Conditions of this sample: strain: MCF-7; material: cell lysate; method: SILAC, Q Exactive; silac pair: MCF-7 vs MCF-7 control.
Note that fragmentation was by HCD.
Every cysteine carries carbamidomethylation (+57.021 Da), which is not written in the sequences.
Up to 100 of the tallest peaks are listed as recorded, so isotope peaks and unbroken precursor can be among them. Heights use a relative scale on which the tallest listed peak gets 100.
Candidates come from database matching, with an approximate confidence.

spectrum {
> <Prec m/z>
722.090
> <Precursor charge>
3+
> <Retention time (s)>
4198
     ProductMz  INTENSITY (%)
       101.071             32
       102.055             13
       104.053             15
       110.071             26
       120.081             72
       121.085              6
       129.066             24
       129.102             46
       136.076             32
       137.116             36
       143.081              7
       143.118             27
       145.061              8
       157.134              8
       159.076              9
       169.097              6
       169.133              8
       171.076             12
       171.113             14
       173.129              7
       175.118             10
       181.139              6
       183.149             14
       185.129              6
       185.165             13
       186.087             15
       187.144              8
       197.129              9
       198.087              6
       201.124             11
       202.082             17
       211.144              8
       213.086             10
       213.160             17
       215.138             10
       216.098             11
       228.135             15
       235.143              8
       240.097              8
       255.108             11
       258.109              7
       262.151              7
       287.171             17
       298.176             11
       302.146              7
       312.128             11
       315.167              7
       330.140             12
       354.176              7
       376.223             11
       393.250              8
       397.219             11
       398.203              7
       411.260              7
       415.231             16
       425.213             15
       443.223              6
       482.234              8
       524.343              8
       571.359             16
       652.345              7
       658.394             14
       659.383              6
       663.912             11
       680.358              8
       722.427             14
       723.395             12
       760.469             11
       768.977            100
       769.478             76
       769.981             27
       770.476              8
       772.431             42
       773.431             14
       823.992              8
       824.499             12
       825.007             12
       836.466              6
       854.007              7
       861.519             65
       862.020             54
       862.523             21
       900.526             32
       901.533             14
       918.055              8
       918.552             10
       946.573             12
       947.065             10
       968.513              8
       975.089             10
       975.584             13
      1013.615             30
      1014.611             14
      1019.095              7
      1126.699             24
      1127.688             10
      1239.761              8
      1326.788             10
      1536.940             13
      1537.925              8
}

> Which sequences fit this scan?
GASGGIGQPLSLLLKNSPLVSR (99%)

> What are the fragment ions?
- 101.07: a(2)
- 129.07: b(2)
- 143.12: int. GI-CO
- 145.06: int. SG
- 159.08: int. AS
- 171.11: int. GI
- 173.13: int. LS-CO
- 175.12: y(1)
- 183.15: int. PL-CO
- 185.17: int. LV-CO
- 186.09: int. GQ
- 198.09: b(3)-H2O
- 201.12: int. LS
- 202.08: int. NS
- 211.14: int. PL
- 213.16: int. LV
- 216.10: b(3)
- 228.14: int. GGI
- 255.11: b(4)-H2O
- 262.15: y(2)
- 298.18: int. PLS
- 302.15: a(5)
- 312.13: b(5)-H2O
- 315.17: int. SGGI
- 330.14: b(5)
- 411.26: int. PLSL
- 415.23: a(6)
- 425.21: b(6)-H2O
- 443.22: b(6)
- 482.23: b(7)-H2O
- 524.34: int. PLSLL
- 571.36: y(5)
- 658.39: y(6)
- 663.91: y(12)²⁺
- 760.47: y(14)-NH3²⁺
- 768.98: y(14)²⁺
- 769.48: y(14)²⁺ 13C
- 769.98: y(14)²⁺ 13C2
- 770.48: y(14)²⁺ 13C3
- 772.43: y(7)
- 773.43: y(7) 13C
- 823.99: y(15)-H2O²⁺
- 824.50: y(15)-NH3²⁺
- 825.01: y(15)-NH3²⁺ 13C
- 861.52: y(16)²⁺
- 862.02: y(16)²⁺ 13C
- 862.52: y(16)²⁺ 13C2
- 900.53: y(8)
- 901.53: y(8) 13C
- 918.06: y(17)²⁺
- 918.55: y(17)²⁺ 13C
- 946.57: y(18)²⁺
- 975.09: y(19)²⁺
- 975.58: y(19)²⁺ 13C
- 1013.62: y(9)
- 1014.61: y(9) 13C
- 1126.70: y(10)
- 1239.76: y(11)
- 1326.79: y(12)
- 1536.94: y(14)

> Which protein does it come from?
Malate dehydrogenase, mitochondrial (MDH2, P40926), residues 31 to 52.

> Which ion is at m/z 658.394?
The ion observed at m/z 658.394 is y(6). It represents the last 6 residues (SPLVSR), charge 1+.

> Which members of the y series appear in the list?
y1, y2, y5, y6, y7, y8, y9, y10, y11, y12, y14, y16, y17, y18 and y19.

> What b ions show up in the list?
b2, b3, b5 and b6.